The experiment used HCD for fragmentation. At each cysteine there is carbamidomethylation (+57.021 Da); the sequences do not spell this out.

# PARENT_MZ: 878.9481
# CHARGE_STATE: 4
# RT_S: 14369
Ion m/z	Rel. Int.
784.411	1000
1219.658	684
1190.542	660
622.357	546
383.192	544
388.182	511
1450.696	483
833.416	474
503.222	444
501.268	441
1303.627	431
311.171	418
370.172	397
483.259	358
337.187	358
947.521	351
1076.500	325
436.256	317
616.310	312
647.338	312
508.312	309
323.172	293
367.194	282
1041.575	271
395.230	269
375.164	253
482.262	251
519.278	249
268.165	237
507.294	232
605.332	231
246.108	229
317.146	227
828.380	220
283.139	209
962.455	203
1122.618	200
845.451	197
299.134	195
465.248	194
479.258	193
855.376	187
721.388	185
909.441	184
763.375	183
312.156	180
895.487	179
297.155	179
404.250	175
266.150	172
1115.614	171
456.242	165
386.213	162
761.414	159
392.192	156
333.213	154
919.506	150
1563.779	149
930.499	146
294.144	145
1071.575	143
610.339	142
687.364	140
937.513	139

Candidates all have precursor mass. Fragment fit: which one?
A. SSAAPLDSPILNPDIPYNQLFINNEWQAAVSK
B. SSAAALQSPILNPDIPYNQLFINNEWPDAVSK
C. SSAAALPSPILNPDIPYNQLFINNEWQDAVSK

C - SSAAALPSPILNPDIPYNQLFINNEWQDAVSK. The counts of b and y ions that match are 4 for A, 7 for B and 18 for C.

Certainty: 0.99
Peak labels:
b3: 246.108
b4-H2O: 299.134
b4: 317.146
y3: 333.213
b5-H2O: 370.172
internal PYN: 375.164
b5: 388.182
internal LPSP: 395.230
y4: 404.250
b6-H2O: 483.259
b6: 501.268
internal PYNQ: 503.222
internal PSPIL: 508.312
y5: 519.278
internal PYNQL: 616.310
internal PSPILN: 622.357
y6: 647.338
internal PYNQLF: 763.375
y7: 833.416
b10: 895.487
y8: 962.455
y9: 1076.500
b12: 1122.618
y10: 1190.542
b13: 1219.658
y11: 1303.627
y12: 1450.696
y13: 1563.779